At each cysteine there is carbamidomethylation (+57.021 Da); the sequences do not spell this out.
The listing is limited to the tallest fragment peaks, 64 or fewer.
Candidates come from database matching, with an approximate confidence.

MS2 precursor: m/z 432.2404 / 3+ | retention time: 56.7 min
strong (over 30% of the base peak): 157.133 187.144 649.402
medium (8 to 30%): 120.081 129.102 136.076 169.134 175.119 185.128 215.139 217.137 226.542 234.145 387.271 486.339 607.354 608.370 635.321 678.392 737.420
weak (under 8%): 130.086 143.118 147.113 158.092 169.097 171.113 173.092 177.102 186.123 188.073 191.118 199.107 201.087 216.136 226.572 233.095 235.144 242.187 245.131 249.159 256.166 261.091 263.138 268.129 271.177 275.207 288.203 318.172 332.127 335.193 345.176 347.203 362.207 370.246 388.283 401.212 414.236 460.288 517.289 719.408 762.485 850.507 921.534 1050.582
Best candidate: IMEAIEGYIKK
Confidence: strong, 90%
Formula: C59H99N13O17S
Share of listed intensity explained: 16%
Bonds covered: 7 of 10
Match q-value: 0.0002
Source protein: cysteine-S-conjugate beta-lyase (Ferpe_0257, H9UA60)
Residues: 473-483
Neutral mass: 1293.699 Da
Order taken from the database: I1-M2, G7-I9
Assignments:
- 147.113: y1
- 275.207: y2
- 608.370: y5
- 737.420: y6
- 850.507: y7
- 921.534: y8
- 1050.582: y9
- 245.131: b2
- 129.102: y1-H2O
- 130.086: y1-NH3
- 719.408: y6-H2O
- 517.289: y9-NH3^2+
- 217.137: a2
- 136.076: immonium Y
Likely co-fragmented peptide: TLYVVLR (2+), giving y1 175.119, b2 215.139, y2 288.203, y3 387.271, y4 486.339, y5 649.402, y6 762.485

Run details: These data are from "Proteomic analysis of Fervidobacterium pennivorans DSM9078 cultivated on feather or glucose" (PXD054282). The sample derives from Fervidobacterium pennivorans DSM 9078. The sample: strain: DSM 9078; genome: CP003260. Proteolysis was carried out with trypsin. The mass spectrometer used for acquisition was Orbitrap Exploris 480.